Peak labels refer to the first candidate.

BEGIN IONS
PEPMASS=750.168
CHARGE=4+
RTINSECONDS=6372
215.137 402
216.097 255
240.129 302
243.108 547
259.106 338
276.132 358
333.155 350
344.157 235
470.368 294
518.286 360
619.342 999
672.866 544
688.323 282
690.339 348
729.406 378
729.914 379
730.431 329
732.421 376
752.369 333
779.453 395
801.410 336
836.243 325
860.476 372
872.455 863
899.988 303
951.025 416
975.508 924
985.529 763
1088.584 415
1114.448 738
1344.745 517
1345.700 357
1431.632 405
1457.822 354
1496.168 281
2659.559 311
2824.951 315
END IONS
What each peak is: 872.46: b8; 985.53: b9; 243.11: int GGQ; 672.87: y12^2; 1344.75: y12; 729.91: y13^2 iso1; 729.41: y13^2; 1457.82: y13; 801.41: b7; 730.43: y6; 899.99: y17^2; 688.32: b6; 216.10: int TGG
Proposed peptides:
#1 KAMLEDIAILTGGQVISEDLGIKLENVK, good
PTMs: none
Cleavages seen: 8 of 27
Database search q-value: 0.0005
From protein: Chaperonin GroEL (groEL, A0A0K2G9S5)
Protein positions: 285-312
Species: Nitrospira moscoviensis
Precursor neutral mass: 2996.643 Da
Residues whose order the peaks leave open: K1-D6, L10-T11, G12-V15, S17-I22, K23-K28

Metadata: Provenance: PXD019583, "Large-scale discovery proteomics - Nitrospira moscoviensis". Taxonomy: Nitrospira moscoviensis. The sample was digested using trypsin. Tandem mass spectra were obtained on Q Exactive.